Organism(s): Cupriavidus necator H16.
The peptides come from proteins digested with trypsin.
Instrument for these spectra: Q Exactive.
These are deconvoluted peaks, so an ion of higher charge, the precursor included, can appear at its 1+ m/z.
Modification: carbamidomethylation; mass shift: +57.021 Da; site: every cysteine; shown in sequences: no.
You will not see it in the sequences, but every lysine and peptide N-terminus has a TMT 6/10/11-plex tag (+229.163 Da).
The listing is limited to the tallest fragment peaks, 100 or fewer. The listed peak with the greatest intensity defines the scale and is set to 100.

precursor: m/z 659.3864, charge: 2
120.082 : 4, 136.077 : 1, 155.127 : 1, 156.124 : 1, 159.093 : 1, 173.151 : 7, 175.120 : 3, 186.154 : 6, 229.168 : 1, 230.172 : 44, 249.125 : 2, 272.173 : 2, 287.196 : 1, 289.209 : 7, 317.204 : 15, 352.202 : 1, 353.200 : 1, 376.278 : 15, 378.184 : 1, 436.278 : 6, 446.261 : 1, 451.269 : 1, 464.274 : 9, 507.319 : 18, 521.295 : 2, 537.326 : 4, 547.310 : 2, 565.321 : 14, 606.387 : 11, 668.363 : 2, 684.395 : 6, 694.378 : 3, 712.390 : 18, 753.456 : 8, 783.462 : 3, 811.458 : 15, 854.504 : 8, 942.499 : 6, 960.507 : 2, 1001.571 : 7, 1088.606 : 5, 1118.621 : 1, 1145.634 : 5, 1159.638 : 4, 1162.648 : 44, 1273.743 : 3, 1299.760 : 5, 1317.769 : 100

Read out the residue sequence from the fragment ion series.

With a charge of 2+, the precursor at m/z 659.3864 amounts to 1316.758 Da as a neutral molecule.

y ladder from the C-terminus, baseline water + proton = 19.018:
y1 376.278: +357.260 = K(+229.16)
y2 507.319: +131.041 = M
y3 606.387: +99.068 = V
y4 753.456: +147.069 = F
y5 854.504: +101.048 = T
y6 1001.571: +147.067 = F
Difference between MH+ and the last y ion: 316.19 = S with the terminal +229.16

The b ions, taken from the N-terminus, build up from a proton (1.007):
b1 317.204: +316.197 = S with the terminal +229.16
b2 464.274: +147.070 = F
b3 565.321: +101.047 = T
b4 712.390: +147.069 = F
b5 811.458: +99.068 = V
b6 942.499: +131.041 = M
Going from the last b ion to the whole peptide (MH+ minus water): 357.26 = K(+229.16)

The assignment is SFTFVMK, and calculation gives its mass as 1316.757 Da.

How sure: confident, 99%
Explained peaks:
1317.77: precursor
230.17: tag ion
712.39: b4
507.32: y2
811.46: b5
376.28: y1
317.20: b1
565.32: b3
606.39: y3
464.27: b2
854.50: y5
753.46: y4
1001.57: y6
289.21: a1
684.40: a4
436.28: a2
942.50: b6
120.08: F immonium
537.33: a3
694.38: b4-H2O
783.46: a5
547.31: b3-H2O
378.18: int(FVM)
446.26: b2-H2O